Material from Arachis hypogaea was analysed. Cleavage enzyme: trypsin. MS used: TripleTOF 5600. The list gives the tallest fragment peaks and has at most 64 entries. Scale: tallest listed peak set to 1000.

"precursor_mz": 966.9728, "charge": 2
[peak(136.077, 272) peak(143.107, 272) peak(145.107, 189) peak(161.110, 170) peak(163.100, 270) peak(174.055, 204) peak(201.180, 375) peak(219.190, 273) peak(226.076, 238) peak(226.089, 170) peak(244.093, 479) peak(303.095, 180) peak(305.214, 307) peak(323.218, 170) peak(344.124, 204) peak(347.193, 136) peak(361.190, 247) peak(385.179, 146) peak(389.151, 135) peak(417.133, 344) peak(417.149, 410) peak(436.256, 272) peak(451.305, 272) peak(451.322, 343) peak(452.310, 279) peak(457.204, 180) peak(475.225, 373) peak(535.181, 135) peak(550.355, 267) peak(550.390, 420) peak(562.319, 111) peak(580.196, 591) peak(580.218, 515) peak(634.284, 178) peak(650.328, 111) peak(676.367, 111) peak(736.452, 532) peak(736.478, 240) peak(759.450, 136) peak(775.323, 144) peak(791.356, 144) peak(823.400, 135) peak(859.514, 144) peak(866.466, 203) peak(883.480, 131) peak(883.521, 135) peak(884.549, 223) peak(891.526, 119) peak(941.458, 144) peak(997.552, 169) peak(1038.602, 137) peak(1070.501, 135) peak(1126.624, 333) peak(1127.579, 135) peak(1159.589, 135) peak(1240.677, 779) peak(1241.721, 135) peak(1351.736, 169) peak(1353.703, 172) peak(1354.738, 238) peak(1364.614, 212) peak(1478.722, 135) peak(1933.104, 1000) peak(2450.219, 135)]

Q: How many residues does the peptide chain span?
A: Peptide length = 13 residues.

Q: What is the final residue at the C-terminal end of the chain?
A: Lysine (K).

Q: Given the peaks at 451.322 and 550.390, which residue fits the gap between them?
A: Delta = 99.068; match: valine (V) (residue mass 99.068).

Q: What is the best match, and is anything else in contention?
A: [Acetyl]-MENYLNENFGEVK[iTRAQ8plex] - 99%

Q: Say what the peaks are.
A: 451.322 y1, 550.390 y2, 736.452 y4, 883.521 y5, 997.552 y6, 1126.624 y7, 174.055 b1, 303.095 b2, 417.149 b3, 580.218 b4, 389.151 a3, 136.077 immonium Y, 305.214 intact tag

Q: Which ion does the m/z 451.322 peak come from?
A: Ion y1 is the peak at m/z 451.322: the last residue (K), charge 1+.

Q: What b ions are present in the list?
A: b1, b2, b3 and b4.

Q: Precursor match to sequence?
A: Calc. m/z 966.9694, error +3.5 ppm.